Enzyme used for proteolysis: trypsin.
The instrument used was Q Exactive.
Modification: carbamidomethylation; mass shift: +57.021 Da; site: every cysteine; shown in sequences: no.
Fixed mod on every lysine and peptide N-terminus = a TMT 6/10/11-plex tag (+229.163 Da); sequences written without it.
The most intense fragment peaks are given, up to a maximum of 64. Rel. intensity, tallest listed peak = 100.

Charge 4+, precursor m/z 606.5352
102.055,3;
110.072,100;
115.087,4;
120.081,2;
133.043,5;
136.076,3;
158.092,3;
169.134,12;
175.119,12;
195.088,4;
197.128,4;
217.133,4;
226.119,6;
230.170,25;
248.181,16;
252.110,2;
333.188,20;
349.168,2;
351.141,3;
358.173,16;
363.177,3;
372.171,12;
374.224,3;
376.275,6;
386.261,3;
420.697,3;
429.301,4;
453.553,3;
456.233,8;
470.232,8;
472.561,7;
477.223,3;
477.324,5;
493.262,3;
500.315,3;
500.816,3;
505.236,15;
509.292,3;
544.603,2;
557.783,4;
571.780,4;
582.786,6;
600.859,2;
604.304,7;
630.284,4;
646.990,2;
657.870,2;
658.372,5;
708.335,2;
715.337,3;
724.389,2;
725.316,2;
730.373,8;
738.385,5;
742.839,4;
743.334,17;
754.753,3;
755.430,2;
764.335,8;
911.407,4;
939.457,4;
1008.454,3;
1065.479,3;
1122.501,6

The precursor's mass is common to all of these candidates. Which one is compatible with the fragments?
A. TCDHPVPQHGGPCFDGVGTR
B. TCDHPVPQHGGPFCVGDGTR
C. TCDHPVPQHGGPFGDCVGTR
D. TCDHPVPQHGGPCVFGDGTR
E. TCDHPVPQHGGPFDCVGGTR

Candidate B: TCDHPVPQHGGPFCVGDGTR. The number of matched b and y ions is 18 for A, 20 for B, 18 for C, 18 for D and 18 for E.

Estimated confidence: 99%
Interpreted peaks: 110.072 (immonium H) | 120.081 (immonium F) | 133.043 (immonium C(cam)) | 158.092 (y(1)-NH3) | 169.134 (int. PV-CO) | 175.119 (y(1)) | 195.088 (int. HG) | 197.128 (int. PV) | 226.119 (int. PQ) | 230.170 (tag ion) | 252.110 (int. HGG) | 333.188 (y(3)) | 363.177 (int. PQH) | 372.171 (b(4)^2) | 420.697 (b(5)^2) | 453.553 (b(10)^3) | 470.232 (b(6)^2) | 472.561 (b(11)^3) | 477.223 (int. PQHGG) | 505.236 (y(5)) | 582.786 (b(8)^2) | 604.304 (y(6)) | 630.284 (y(12)^2) | 708.335 (b(11)^2) | 715.337 (a(4)) | 725.316 (b(4)-H2O) | 742.839 (y(14)^2) | 743.334 (b(4)) | 764.335 (y(7)) | 911.407 (y(8)) | 939.457 (b(6)) | 1008.454 (y(9)) | 1065.479 (y(10)) | 1122.501 (y(11))